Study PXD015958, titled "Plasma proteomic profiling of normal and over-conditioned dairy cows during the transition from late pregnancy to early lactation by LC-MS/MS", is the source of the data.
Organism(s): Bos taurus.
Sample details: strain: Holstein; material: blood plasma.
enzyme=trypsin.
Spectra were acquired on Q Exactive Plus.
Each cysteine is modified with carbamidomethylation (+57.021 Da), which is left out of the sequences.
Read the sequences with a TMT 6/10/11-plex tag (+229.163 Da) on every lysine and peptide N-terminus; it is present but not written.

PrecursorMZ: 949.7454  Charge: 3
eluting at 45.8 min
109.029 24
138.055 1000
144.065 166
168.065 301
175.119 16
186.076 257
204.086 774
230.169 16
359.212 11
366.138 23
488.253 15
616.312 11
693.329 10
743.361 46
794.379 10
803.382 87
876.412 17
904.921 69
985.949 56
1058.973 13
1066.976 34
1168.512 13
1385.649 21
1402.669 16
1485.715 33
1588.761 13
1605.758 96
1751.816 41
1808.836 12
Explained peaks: 175.119 y1 +R; 359.212 b1 +E; 488.253 b2 +E; 616.312 b3 +Q; 138.055 ox HexNAc fragment; 144.065 ox HexNAc fragment; 168.065 ox HexNAc-2H2O; 186.076 ox HexNAc-H2O; 204.086 ox HexNAc; 366.138 ox HexHexNAc; 803.382 Y1 2+; 876.412 Y1+Fuc 2+; 904.921 Y2 2+; 985.949 Y3 2+; 1066.976 Y4 2+; 1402.669 Y0; 1605.758 Y1; 1751.816 Y1+Fuc; 1808.836 Y2; 230.169 whole tag
Best match: EEQFN[Glycan:HexNAc4Hex3Fuc1]STYR
Conf.: high, 90%
Not ruled out: none
Molecular formula: C114[13C]4H184N19[15N]O60 | Calculated mass: 2846.2066 Da | Precursor neutral mass: 2846.214 Da